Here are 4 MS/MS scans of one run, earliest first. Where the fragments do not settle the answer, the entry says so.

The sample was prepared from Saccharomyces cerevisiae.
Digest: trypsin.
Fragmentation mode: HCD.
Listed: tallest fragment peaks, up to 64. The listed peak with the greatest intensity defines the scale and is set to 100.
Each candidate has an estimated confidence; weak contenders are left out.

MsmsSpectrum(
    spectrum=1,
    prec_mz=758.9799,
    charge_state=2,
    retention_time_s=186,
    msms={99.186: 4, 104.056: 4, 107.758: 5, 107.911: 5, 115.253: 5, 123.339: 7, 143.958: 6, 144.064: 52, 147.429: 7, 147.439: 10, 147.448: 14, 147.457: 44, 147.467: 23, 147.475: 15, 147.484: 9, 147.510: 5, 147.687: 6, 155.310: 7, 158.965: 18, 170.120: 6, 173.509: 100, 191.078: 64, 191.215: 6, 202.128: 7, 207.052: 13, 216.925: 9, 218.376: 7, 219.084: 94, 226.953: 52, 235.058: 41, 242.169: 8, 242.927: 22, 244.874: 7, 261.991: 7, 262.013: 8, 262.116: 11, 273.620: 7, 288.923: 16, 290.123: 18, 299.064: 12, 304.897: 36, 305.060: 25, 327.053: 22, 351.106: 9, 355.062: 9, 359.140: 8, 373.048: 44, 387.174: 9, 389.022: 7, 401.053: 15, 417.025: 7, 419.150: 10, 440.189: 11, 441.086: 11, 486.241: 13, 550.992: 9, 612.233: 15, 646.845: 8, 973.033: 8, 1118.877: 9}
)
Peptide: not identified

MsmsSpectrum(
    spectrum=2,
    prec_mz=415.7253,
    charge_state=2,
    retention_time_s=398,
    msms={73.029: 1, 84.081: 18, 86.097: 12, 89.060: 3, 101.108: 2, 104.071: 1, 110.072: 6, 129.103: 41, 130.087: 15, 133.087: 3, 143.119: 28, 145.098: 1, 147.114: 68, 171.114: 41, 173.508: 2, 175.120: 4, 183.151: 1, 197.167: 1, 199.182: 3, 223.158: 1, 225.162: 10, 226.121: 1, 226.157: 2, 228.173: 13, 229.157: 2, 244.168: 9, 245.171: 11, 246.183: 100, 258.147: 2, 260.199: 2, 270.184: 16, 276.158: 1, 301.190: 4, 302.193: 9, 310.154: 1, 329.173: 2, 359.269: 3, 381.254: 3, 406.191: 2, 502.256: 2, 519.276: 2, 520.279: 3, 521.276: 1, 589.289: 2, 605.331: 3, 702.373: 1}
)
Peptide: unidentified

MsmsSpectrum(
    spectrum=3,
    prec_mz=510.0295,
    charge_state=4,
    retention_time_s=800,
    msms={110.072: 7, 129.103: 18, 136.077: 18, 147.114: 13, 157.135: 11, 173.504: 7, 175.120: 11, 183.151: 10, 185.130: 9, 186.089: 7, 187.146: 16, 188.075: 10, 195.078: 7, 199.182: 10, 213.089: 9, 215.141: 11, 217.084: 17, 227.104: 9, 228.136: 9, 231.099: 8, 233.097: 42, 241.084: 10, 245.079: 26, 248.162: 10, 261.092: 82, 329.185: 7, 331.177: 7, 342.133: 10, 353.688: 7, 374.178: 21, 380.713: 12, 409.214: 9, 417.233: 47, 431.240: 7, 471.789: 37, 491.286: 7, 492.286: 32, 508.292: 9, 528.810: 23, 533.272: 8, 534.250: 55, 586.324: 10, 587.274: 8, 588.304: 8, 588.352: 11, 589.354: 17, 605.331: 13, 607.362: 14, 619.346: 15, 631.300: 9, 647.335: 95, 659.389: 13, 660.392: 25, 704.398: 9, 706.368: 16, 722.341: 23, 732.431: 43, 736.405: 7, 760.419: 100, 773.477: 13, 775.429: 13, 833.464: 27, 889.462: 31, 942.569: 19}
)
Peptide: unassigned

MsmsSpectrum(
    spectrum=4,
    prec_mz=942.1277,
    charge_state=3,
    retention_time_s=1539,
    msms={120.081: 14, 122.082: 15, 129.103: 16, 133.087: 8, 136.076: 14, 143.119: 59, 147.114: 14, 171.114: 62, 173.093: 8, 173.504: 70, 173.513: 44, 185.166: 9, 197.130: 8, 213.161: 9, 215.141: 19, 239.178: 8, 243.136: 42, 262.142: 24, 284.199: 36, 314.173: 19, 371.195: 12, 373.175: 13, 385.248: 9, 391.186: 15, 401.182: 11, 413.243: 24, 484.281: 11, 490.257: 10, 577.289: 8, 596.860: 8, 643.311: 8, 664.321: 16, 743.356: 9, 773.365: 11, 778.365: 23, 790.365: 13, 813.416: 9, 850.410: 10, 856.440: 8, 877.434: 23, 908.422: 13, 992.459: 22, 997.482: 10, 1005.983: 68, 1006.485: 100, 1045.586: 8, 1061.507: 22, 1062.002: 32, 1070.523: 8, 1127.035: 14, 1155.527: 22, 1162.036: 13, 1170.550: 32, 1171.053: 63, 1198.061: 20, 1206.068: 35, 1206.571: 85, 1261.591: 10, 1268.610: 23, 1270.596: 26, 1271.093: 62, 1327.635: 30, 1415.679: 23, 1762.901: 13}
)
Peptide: none found